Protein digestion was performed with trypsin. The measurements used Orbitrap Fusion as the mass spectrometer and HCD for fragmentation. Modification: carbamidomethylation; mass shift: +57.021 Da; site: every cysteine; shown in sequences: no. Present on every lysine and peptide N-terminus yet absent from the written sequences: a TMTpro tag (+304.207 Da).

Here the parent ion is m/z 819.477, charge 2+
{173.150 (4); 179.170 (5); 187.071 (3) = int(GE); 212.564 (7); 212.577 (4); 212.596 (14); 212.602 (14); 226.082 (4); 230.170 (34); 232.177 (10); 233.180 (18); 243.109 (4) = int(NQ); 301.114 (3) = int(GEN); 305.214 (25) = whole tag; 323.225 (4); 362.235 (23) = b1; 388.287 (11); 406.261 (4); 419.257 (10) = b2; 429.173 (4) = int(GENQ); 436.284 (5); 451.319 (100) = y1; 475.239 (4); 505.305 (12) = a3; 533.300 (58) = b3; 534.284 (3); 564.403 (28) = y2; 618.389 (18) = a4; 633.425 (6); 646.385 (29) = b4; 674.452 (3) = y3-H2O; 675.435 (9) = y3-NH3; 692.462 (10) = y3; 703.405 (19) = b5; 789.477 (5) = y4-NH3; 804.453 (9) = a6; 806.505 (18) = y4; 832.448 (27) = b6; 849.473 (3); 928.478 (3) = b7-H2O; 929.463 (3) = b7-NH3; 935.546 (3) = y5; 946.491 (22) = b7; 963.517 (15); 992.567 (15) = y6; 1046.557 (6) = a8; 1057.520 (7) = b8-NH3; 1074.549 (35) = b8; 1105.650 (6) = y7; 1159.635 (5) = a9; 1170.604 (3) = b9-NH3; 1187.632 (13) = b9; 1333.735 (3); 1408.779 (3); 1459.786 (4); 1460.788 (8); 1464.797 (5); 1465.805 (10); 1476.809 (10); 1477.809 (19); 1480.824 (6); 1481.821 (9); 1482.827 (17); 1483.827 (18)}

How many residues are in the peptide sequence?
10 residues long.

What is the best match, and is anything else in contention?
#1 GGNLGENQIK, very high

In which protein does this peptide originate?
Non-muscle caldesmon (Cald1, Q62736), residues 193 to 202.

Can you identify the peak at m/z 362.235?
The m/z 362.235 peak is b1, meaning the first residue (G), charge 1+.

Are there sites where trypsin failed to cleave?
Zero missed sites.

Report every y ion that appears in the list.
y1, y2, y3, y4, y5, y6 and y7.